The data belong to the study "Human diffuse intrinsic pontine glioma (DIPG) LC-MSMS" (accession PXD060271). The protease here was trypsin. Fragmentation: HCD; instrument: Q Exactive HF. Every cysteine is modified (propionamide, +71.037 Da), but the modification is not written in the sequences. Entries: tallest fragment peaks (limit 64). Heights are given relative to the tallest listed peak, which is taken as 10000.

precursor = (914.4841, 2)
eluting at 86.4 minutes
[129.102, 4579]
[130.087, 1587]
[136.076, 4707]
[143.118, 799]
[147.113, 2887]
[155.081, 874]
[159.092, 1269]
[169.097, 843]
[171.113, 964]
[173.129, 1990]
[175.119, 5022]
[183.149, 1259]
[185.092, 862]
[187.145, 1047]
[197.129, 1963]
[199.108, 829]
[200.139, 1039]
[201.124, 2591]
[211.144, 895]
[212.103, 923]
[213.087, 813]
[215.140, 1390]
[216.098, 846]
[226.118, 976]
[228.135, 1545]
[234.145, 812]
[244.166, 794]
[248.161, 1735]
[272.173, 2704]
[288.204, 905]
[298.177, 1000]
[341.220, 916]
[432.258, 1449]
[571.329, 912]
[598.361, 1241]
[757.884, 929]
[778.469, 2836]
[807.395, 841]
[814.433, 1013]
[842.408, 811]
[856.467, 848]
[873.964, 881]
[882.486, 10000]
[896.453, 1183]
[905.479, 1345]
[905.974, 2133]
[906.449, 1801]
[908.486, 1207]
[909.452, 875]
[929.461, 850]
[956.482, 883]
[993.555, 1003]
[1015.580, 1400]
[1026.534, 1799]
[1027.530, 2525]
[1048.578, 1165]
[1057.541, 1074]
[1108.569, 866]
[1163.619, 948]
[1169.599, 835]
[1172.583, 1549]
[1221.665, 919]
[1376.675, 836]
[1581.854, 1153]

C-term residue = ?
It is arginine (R).

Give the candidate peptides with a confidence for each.
SILTQIDHILM[Oxidation]DKER
Reliability: 99%
Runners-up: n/a

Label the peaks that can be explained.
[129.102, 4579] ?
[130.087, 1587] ?
[136.076, 4707] ?
[143.118, 799] ?
[147.113, 2887] ?
[155.081, 874] ?
[159.092, 1269] ?
[169.097, 843] ?
[171.113, 964] ?
[173.129, 1990] a2
[175.119, 5022] y1
[183.149, 1259] ?
[185.092, 862] ?
[187.145, 1047] ?
[197.129, 1963] ?
[199.108, 829] ?
[200.139, 1039] ?
[201.124, 2591] b2
[211.144, 895] ?
[212.103, 923] ?
[213.087, 813] ?
[215.140, 1390] ?
[216.098, 846] ?
[226.118, 976] ?
[228.135, 1545] ?
[234.145, 812] ?
[244.166, 794] ?
[248.161, 1735] ?
[272.173, 2704] ?
[288.204, 905] ?
[298.177, 1000] ?
[341.220, 916] ?
[432.258, 1449] y3
[571.329, 912] ?
[598.361, 1241] ?
[757.884, 929] y12++
[778.469, 2836] ?
[807.395, 841] y6
[814.433, 1013] y13++
[842.408, 811] ?
[856.467, 848] ?
[873.964, 881] ?
[882.486, 10000] precursor-CH4SO++
[896.453, 1183] ?
[905.479, 1345] precursor-H2O++
[905.974, 2133] precursor-NH3++
[906.449, 1801] ?
[908.486, 1207] b8
[909.452, 875] ?
[929.461, 850] ?
[956.482, 883] ?
[993.555, 1003] y8-CH4SO
[1015.580, 1400] ?
[1026.534, 1799] ?
[1027.530, 2525] ?
[1048.578, 1165] ?
[1057.541, 1074] y8
[1108.569, 866] ?
[1163.619, 948] ?
[1169.599, 835] ?
[1172.583, 1549] y9
[1221.665, 919] y10-CH4SO
[1376.675, 836] ?
[1581.854, 1153] ?

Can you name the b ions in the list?
b2 and b8.

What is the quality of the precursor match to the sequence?
The expected m/z is 914.4853, making the error -1.3 ppm.

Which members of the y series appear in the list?
y1, y3, y6, y8, y9, y12 and y13.